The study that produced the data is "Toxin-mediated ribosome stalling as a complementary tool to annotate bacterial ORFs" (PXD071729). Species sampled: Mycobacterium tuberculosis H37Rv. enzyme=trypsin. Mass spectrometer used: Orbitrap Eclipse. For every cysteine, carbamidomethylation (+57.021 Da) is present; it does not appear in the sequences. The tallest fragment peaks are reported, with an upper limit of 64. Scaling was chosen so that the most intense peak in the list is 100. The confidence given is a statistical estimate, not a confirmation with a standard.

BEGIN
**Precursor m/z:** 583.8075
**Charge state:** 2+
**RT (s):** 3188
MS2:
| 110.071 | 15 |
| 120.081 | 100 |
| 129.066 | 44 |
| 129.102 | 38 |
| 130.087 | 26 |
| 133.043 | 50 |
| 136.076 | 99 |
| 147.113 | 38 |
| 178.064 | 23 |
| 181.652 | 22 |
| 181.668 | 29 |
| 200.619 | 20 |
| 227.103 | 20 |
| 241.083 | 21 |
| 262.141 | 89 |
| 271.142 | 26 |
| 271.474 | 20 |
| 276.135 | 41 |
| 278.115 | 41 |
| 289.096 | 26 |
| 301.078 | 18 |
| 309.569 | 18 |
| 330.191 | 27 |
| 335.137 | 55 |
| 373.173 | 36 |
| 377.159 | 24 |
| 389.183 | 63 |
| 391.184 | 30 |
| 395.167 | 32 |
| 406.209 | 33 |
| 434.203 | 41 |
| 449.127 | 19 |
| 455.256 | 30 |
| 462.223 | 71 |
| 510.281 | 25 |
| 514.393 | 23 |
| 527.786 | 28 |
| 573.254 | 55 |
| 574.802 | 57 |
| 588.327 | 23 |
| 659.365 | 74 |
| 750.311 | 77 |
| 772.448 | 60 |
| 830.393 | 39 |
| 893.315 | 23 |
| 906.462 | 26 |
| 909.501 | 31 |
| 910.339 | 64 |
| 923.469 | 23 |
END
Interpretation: EQHLAQVWR
Probability: 98%
Competing matches: none close
Mods: none
Molecular formula: C52H79N17O14
Precursor error: +1.0 ppm
Matched intensity: 19%
Backbone bonds with an ion: 4 of 8
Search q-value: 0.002
Protein's organism: Mycobacterium tuberculosis
Residues whose order the peaks leave open: E1-Q2, Q6-R9
Fragment ions:
* 659.365 = y5
* 772.448 = y6
* 574.802 = precursor-H2O++
* 395.167 = b3
* 909.501 = y7
* 455.256 = y7++
* 377.159 = b3-H2O
* 588.327 = y4
* 241.083 = b2-NH3
* 110.071 = immonium H
Another precursor seems to contribute: YNGVFQECCQAEDK/3 at m/z 583.24, with y1 147.113, y2 262.141, b2 278.115, b3 335.137, y3 391.184, b4 434.203, y4 462.223, y6 750.311, y7 910.339